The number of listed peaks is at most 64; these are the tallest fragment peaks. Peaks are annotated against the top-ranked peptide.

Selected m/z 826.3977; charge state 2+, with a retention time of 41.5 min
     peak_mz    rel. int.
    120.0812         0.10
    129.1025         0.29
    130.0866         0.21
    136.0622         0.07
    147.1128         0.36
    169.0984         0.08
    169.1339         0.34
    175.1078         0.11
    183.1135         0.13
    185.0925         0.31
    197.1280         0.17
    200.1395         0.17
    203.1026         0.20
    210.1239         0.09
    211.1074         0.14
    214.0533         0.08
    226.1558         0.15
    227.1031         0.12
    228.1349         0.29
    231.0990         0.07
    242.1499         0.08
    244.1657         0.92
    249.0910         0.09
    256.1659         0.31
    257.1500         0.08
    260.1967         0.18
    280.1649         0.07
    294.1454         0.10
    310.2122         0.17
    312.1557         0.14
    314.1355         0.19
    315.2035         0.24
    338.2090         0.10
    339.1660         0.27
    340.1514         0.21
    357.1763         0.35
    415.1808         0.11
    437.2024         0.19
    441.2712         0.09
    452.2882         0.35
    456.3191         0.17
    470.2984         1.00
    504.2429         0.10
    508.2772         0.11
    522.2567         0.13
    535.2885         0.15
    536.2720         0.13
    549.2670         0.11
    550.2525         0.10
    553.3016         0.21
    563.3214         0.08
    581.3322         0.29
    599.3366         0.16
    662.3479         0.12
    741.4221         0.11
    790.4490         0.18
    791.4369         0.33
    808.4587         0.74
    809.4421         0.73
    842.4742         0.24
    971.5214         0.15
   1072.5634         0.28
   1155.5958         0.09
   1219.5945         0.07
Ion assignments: y2+ = 244.1657, y1+ = 147.1128, b2-H2O+ = 185.0925, y1-H2O+ = 129.1025, y10+ = 1072.5634, y8+ = 842.4742, y3+ = 315.2035, y1-NH3+ = 130.0866, b2+ = 203.1026, b3-H2O+ = 314.1355, y9+ = 971.5214, y2-H2O+ = 226.1558, a2+ = 175.1078, y7+ = 741.4221, b4-H2O+ = 415.1808, y11-CH4SO+ = 1155.5958, y11+ = 1219.5945
Peptide call: TTETM[+15.9949]TETGQQLAPK
Reliability: secure
Chemical formula: C67H114N18O28S; Calculated mass: 1650.7771 Da; Cleavages seen: 9 of 14; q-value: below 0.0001; Measured neutral mass: 1650.781 Da; Order taken from the database: E3-T4, G9-L12

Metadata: Organisms in this study: Caenorhabditis elegans and Homo sapiens. The digesting enzyme was trypsin. MS2 spectra: HCD, acquired on Q Exactive HF.